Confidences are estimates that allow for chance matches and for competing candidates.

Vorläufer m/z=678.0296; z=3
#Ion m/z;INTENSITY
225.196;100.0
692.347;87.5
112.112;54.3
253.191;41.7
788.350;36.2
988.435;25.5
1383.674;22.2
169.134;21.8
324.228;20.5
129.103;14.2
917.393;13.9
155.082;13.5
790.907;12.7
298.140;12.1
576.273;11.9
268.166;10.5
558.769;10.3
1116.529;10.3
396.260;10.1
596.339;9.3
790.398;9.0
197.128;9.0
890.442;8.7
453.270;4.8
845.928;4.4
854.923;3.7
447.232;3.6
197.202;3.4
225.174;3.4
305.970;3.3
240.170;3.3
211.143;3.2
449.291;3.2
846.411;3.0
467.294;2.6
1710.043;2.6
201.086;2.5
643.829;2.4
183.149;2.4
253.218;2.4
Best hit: [Delta:H(2)C(2)]-LLAEPVPGIKAEPDESNAR [highly likely, 85%]
Calculated monoisotopic mass: 2031.0637 Da | Bond coverage: 11 of 18 | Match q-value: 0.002 | Residues the ladder does not order: L1-L2, P5-V6, G8-I9, P13-D14, S16-R19
Peak assignments: 447.232 y4, 576.273 y5, 788.350 y7, 917.393 y8, 988.435 y9, 1116.529 y10, 558.769 y10(2+), 643.829 y12(2+), 1383.674 y13, 692.347 y13(2+), 790.398 y15(2+), 854.923 y16(2+), 890.442 y17(2+), 253.191 b2, 324.228 b3, 453.270 b4, 845.928 y16-H2O(2+), 846.411 y16-NH3(2+), 112.112 a1, 225.196 a2, 155.082 int PG, 169.134 int PV-CO, 197.128 int PV, 201.086 int AE, 268.166 int PGI, 298.140 int AEP, 396.260 int PGIK, 467.294 int PGIKA, 596.339 int PGIKAE, 790.907 y15(2+) 13C

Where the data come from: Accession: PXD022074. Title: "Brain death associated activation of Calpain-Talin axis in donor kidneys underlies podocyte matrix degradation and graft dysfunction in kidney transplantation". Species: Homo sapiens. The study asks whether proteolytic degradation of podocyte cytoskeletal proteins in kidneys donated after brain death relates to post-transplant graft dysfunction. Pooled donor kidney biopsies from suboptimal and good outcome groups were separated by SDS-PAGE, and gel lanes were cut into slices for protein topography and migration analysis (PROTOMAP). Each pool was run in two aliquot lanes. Sample details: run type: fraction series; material: kidney cortex biopsy, pooled; fraction: gel slice 22. Proteolytic enzyme: trypsin. Acquired on Q Exactive HF.